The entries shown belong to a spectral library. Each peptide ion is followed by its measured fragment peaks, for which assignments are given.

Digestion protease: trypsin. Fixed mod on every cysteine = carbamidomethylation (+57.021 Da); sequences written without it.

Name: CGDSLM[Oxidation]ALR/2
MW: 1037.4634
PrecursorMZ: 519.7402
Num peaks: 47
72.081 58
84.045 21
84.081 5
86.097 62 immonium L/I
91.058 9
99.056 10
101.071 10
110.071 11
116.017 5
120.081 15
127.051 27
129.102 11
133.043 43 a(1)
136.076 11
158.093 5 y(1)-NH3
167.056 19
175.119 43 y(1)
190.065 15 a(2)
199.108 5
201.033 9
201.124 5 internal SL
218.059 25 b(2)
227.103 5
242.150 9
271.177 12 y(2)-NH3
298.140 11
299.062 61
316.060 11
333.086 73 b(3)
342.706 16
344.977 9
359.029 9
394.593 8
394.619 11
394.655 10
402.181 11
446.273 8
458.308 30
506.276 37 y(4)
510.736 8 precursor-H2O^2+
575.302 6
587.349 17
593.308 100
684.404 86
706.391 67 y(6)
821.418 48 y(7)
878.441 37 y(8)
Assignment confidence: 95%